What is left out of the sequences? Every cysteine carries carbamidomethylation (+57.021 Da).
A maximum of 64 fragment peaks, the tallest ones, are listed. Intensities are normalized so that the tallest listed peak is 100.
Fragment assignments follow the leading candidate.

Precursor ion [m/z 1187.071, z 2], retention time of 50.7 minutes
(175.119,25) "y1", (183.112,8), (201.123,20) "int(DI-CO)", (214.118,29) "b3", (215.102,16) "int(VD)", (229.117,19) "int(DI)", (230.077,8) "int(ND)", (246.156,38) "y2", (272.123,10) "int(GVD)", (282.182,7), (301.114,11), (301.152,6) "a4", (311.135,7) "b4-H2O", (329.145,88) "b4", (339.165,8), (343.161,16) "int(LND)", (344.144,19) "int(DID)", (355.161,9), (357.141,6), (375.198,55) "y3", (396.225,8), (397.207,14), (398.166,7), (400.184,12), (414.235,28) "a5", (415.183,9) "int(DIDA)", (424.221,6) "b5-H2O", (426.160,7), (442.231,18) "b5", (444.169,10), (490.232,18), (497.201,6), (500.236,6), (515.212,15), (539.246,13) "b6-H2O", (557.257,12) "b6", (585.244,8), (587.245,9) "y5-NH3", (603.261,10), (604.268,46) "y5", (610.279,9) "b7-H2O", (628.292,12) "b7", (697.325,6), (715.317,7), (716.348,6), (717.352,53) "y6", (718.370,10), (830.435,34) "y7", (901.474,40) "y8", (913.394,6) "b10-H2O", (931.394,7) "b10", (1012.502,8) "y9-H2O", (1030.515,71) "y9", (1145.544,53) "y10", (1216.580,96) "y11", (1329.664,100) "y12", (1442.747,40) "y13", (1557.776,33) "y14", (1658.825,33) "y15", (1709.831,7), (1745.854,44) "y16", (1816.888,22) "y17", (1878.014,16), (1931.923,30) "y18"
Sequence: GGVDIDASTDILADEALLNDEAR
Confidence: confident
Competing matches: none
Chemical formula: C98H161N27O41
Intensity explained: 84%

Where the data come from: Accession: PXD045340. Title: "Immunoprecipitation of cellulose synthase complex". The sample was obtained from Arabidopsis thaliana. Experimental condition: material: seedlings; genotype: expressing LTi6b-GFP; treatment: control bait LTi6b-GFP; time: 10 days old; extract: GFP-Trap immunoprecipitation, on-bead trypsin digest. Enzymatic digestion was performed using trypsin. Fragmentation by HCD; spectra measured on Q Exactive.